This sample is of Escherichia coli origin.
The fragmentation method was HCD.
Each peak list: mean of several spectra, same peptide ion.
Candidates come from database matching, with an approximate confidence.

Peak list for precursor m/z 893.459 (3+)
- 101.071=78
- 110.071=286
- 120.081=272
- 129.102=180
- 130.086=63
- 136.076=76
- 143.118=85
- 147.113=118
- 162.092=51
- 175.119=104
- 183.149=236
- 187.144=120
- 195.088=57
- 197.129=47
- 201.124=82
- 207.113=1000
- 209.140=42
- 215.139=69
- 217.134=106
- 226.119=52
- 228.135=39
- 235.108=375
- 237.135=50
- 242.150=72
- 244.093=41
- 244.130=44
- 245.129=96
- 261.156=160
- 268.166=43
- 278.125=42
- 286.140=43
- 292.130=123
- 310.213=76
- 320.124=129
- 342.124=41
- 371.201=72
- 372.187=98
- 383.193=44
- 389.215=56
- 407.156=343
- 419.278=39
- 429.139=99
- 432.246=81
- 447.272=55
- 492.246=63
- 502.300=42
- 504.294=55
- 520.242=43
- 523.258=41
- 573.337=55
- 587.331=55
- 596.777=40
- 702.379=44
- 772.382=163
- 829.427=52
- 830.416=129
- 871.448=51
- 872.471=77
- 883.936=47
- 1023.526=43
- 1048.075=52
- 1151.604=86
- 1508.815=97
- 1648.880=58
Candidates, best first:
1) SFGDIPLVHGM[+15.9949]PFISGIGIEALQNK, carrying a sodium ion in place of a proton (+21.982 Da) at an undetermined site [0.98]
Species: Escherichia coli
What each peak is:
| m/z | ion |
|---|---|
| 101.071 | immonium Q |
| 110.071 | immonium H |
| 120.081 | immonium F |
| 129.102 | y1-H2O |
| 130.086 | y1-NH3 |
| 147.113 | y1 |
| 195.088 | int HG |
| 201.124 | int IS |
| 207.113 | a2 |
| 209.140 | int VH-CO |
| 217.134 | int PF-CO |
| 228.135 | int GIG |
| 235.108 | b2 |
| 237.135 | int VH |
| 242.150 | int LQ |
| 244.130 | y2-NH3 |
| 245.129 | int PF |
| 261.156 | y2 |
| 286.140 | int GDI |
| 292.130 | b3 |
| 310.213 | int PLV |
| 320.124 | int FGD |
| 342.124 | int HGM[+15.9949] |
| 371.201 | y3-H2O |
| 372.187 | y3-NH3 |
| 383.193 | int GDIP |
| 389.215 | y3 |
| 407.156 | b4 |
| 447.272 | int PLVH |
| 492.246 | a5 |
| 502.300 | y4 |
| 504.294 | int PLVHG |
| 520.242 | b5 |
| 573.337 | y5 |
| 1023.526 | b10 |
| 1151.604 | y11 |
| 1508.815 | y14 |
| 1648.880 | y16-CH4SO |